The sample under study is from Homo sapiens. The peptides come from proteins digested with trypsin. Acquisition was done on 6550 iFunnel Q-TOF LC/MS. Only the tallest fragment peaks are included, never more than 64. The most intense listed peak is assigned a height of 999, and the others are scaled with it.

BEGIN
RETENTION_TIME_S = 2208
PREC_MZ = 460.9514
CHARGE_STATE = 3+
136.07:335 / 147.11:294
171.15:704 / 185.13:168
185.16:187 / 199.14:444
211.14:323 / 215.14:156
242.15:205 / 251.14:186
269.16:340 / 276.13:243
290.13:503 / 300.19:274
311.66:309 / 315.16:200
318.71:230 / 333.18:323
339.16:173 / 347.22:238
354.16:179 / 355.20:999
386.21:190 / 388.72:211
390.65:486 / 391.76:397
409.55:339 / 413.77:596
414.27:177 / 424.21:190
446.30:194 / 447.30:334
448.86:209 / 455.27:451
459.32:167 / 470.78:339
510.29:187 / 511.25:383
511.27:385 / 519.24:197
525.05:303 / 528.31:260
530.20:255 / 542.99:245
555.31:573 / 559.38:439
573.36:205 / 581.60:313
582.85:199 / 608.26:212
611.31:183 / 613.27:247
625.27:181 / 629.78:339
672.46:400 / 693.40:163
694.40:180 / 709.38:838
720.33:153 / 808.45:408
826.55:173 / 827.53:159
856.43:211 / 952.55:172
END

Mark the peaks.
* 147.11 = y1+
* 347.22 = y3+
* 446.30 = y4+
* 559.38 = y5+
* 672.46 = y6+
* 826.55 = y8+
* 413.77 = y8++
* 199.14 = b2+
* 555.31 = b5+
* 709.38 = b7+
* 215.14 = y4-NH3++
* 582.85 = y11-H2O++
* 171.15 = a2+
* 300.19 = a3+
* 455.27 = precursor-NH3+++

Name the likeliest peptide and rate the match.
VVEINPGLLVTVK
Reliability: firm, 99%
Alternative assignments: -